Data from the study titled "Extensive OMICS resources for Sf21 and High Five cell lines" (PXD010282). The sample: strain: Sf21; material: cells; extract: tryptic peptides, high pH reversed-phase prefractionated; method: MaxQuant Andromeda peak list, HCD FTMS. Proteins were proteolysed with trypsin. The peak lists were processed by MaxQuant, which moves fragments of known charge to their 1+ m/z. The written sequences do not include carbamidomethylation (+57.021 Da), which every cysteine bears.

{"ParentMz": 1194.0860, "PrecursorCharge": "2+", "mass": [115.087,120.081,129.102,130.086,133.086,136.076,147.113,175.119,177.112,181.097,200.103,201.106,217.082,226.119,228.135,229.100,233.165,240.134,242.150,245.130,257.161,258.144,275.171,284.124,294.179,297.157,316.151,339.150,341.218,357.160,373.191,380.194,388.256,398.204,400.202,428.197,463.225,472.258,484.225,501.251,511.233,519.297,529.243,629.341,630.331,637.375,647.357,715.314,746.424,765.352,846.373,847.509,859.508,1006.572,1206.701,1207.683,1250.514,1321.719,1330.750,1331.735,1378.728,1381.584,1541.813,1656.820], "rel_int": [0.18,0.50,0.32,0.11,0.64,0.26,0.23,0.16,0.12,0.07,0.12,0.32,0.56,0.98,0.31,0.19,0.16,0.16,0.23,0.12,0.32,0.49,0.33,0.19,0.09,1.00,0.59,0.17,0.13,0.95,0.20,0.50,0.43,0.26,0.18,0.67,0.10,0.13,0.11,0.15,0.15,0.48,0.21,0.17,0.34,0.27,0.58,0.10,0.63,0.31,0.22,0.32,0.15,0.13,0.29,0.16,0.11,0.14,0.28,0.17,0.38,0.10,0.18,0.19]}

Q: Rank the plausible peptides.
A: MPQATTTDYGN[Deamidated]SLFIVQMLQK (95%)

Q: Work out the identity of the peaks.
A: 147.113: y1+; 275.171: y2+; 388.256: y3+; 519.297: y4+; 647.357: y5+; 746.424: y6+; 859.508: y7+; 1006.572: y8+; 1206.701: y10+; 1321.719: y11+; 1378.728: y12+; 1541.813: y13+; 1656.820: y14+; 229.100: b2+; 357.160: b3+; 428.197: b4+; 529.243: b5+; 846.373: b8+; 1381.584: b13+; 129.102: y1-H2O+; 130.086: y1-NH3+; 257.161: y2-H2O+; 258.144: y2-NH3+; 630.331: y5-NH3+; 339.150: b3-H2O+; 511.233: b5-H2O+; 1250.514: b12-H2O+; 201.106: a2+; 400.202: a4+; 501.251: a5+; 200.103: QA internal; 217.082: TD internal; 226.119: PQ internal; 228.135: VQ internal; 242.150: LQ internal; 245.130: ML internal; 297.157: PQA internal; 316.151: N[Deamidated]SL internal; 341.218: IVQ internal; 373.191: QML internal; 398.204: PQAT internal; 472.258: IVQM internal; 120.081: imm. F; 136.076: imm. Y

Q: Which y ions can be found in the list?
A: y1, y2, y3, y4, y5, y6, y7, y8, y10, y11, y12, y13 and y14.